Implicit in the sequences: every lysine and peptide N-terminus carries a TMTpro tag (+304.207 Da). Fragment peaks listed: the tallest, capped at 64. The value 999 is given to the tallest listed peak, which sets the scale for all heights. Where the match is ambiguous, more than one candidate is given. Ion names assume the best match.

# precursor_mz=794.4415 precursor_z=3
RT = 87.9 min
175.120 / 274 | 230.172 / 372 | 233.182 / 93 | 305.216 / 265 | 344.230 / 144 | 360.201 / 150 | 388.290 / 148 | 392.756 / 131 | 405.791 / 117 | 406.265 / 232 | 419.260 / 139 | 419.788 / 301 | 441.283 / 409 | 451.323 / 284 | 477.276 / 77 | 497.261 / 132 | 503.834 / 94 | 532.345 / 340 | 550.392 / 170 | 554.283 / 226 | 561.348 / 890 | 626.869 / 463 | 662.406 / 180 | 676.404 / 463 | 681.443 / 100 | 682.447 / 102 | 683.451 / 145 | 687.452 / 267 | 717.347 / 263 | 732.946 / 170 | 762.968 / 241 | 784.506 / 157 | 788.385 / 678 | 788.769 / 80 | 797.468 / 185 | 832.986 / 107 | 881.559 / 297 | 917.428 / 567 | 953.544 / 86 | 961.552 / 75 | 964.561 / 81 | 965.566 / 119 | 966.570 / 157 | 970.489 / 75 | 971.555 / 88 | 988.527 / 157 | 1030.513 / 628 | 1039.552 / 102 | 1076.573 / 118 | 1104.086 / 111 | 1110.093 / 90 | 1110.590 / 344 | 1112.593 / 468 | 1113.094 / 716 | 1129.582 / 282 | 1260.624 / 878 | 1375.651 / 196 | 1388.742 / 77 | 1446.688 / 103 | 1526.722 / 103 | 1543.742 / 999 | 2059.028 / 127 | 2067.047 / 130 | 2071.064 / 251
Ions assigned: y1 +R (175.120); y3 +GQ (360.201); y4 +H (497.261); y5 +G (554.283); y6 +Y (717.347); y7 +A (788.385); y8 +E (917.428); y9 +I (1030.513); y10 +V (1129.582); y11 +M (1260.624); y12 +D (1375.651); y13 +A (1446.688); y14 +P (1543.742); y15++ +K (988.527); b1 +T (406.265); b2++ +K (419.788); b4++ +PA (503.834); b5++ +D (561.348); b6++ +M (626.869); b7++ +V (676.404); b8++ +I (732.946); b9++ +E (797.468); b10++ +A (832.986); y14-NH3 (1526.722); precursor-NH3+++ (788.769); whole tag (305.216)
Shortlist:
* TKPADMVIEAYGHGQR - 0.99
Molecular formula: C92[13C]14H171N25[15N]4O30S
Explained intensity: 55%
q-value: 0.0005
Organism: Mus musculus
Residues the ladder does not order: G14-Q15

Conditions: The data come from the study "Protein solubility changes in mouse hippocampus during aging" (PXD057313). The sample comes from Mus musculus. Sample conditions: run type: fraction series; material: hippocampus; fraction: 6. For digestion, trypsin was used. Instrument and fragmentation method: Orbitrap Exploris 480, HCD.